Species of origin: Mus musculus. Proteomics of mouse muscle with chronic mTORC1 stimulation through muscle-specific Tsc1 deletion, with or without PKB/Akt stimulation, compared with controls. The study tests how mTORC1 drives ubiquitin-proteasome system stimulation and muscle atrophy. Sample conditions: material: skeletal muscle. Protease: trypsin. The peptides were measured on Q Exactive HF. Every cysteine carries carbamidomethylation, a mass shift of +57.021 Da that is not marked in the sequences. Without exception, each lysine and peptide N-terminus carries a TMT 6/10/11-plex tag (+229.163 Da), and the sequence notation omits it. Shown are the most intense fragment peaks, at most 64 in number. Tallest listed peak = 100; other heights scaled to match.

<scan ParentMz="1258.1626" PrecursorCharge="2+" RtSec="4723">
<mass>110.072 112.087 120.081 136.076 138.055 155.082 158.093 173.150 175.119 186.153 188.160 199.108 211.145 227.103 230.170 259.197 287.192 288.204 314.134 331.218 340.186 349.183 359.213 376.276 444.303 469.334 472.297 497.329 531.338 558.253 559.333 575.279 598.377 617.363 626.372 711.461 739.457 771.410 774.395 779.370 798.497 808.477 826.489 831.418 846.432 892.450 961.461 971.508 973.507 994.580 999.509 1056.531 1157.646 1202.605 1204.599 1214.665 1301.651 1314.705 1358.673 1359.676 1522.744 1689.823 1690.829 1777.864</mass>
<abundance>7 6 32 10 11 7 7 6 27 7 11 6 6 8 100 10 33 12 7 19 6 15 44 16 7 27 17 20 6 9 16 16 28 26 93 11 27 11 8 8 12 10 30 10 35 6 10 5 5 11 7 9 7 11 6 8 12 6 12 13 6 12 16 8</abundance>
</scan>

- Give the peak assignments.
  175.119,y1
349.183,y3
575.279,y5
779.370,y7
892.450,y8
1204.599,y12
1301.651,y13
1358.673,y14
1689.823,y17
287.192,b1
497.329,b3
626.372,b4
739.457,b5
826.489,b6
994.580,b8
1157.646,b9
1214.665,b10
158.093,y1-NH3
558.253,y5-NH3
808.477,b6-H2O
259.197,a1
469.334,a3
598.377,a4
711.461,a5
798.497,a6
155.082,internal GP
199.108,internal PE-CO
211.145,internal PL
227.103,internal PE
314.134,internal PES
340.186,internal PLE
112.087,imm(R-NH3)
120.081,imm(F)
136.076,imm(Y)
230.170,tag ion
1359.676,y14 isotope
1690.829,y17 isotope

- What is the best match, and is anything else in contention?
  GPLELSPAYGPPGSALGFPESSR
ID confidence: near certain

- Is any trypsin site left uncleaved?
  There are none.